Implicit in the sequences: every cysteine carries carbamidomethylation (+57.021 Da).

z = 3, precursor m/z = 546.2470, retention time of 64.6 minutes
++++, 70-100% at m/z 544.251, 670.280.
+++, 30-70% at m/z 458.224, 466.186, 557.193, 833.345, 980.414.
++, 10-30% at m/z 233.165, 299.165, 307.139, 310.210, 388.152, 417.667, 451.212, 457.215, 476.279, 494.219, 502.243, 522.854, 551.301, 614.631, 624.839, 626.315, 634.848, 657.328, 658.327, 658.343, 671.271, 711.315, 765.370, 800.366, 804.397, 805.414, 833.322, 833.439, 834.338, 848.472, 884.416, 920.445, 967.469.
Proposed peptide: VHCCLYFISPFGH (confident, 99%)
Molecular formula: C76H105N19O18S2 | Calculated mass: 1635.7326 Da | Mass error: -8.2 ppm | Cleavages seen: 6 of 12 | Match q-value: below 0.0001 | Observed mass: 1635.719 Da | Stretches of unproven order: V1-C4, P10-H13
Fragment matches: y4+ (457.215) | y5+ (544.251) | b4+ (557.193) | y6+ (657.328) | b5+ (670.280) | y7+ (804.397) | b6+ (833.345) | y8+ (967.469) | b7+ (980.414)

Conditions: Sample species: Homo sapiens. Experimental condition: material: esophagogastric junction tissue. enzyme=trypsin. Recorded on autoflex.